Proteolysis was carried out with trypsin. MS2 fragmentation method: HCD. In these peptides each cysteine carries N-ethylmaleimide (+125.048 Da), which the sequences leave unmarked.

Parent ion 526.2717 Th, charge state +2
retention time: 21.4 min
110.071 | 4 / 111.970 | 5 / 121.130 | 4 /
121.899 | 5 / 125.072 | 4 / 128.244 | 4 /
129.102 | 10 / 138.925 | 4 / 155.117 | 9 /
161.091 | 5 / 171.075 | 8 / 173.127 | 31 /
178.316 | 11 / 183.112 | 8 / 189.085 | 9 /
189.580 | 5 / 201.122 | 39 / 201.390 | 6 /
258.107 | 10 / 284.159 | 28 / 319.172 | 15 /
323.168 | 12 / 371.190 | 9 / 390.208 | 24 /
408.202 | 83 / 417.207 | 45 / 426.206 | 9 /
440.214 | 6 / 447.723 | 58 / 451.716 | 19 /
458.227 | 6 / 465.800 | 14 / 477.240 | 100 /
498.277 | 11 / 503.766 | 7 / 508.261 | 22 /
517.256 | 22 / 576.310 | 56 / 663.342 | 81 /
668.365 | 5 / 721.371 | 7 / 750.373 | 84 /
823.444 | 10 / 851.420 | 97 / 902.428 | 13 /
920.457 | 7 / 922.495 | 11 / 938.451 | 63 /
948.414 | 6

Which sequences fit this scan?
* LSTSSVSASGR	0.99

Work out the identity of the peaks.
internal-ST-CO 161.09
internal-ST-H2O 171.08
a(2) 173.13
b(2)-H2O 183.11
internal-ST 189.09
b(2) 201.12
b(3)-H2O 284.16
y(3) 319.17
y(7)-H2O²⁺ 323.17
b(4)-H2O 371.19
y(4) 390.21
y(9)-H2O²⁺ 417.21
b(5)-H2O 458.23
y(5) 477.24
y(6) 576.31
y(7) 663.34
y(8) 750.37
y(9) 851.42
y(10) 938.45